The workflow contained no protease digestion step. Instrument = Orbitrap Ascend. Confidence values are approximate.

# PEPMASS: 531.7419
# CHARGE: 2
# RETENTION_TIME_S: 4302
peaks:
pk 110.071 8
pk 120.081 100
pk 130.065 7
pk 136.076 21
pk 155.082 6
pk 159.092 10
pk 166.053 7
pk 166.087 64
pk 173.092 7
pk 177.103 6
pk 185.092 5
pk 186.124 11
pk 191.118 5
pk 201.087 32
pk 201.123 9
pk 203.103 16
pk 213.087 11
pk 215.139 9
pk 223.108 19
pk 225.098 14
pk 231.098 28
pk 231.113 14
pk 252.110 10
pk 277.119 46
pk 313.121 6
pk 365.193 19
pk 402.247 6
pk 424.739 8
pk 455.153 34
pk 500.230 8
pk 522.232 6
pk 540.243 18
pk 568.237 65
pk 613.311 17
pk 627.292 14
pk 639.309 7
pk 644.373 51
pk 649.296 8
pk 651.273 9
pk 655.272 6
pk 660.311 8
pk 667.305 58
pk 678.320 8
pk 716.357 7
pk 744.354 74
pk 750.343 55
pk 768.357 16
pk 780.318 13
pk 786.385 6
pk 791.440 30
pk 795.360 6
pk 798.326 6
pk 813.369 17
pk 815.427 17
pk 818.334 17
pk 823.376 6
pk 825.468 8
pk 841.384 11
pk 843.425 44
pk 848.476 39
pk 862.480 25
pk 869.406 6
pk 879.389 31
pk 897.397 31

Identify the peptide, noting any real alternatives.
SHDDIVTEF
Conf.: confident, 99%
Lower-ranked matches: nothing close

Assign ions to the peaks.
{"imm(H)": 110.071, "imm(F)": 120.081, "y1+": 166.087, "internal-VT": 201.123, "internal-TE-CO": 203.103, "internal-TE-H2O": 213.087, "b2+": 225.098, "internal-TE": 231.098, "y2-H2O+": 277.119, "b4+": 455.153, "a5+": 540.243, "b5+": 568.237, "a6+": 639.309, "b6-H2O+": 649.296, "b6+": 667.305, "b7-H2O+": 750.343, "b7+": 768.357, "a8+": 869.406, "b8-H2O+": 879.389, "b8+": 897.397}

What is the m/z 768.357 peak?
The peak at m/z 768.357 is b7+: the first 7 residues (SHDDIVT), charge 1+.

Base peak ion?
The peak at m/z 120.081 comes from imm(F), that is, the immonium ion of phenylalanine.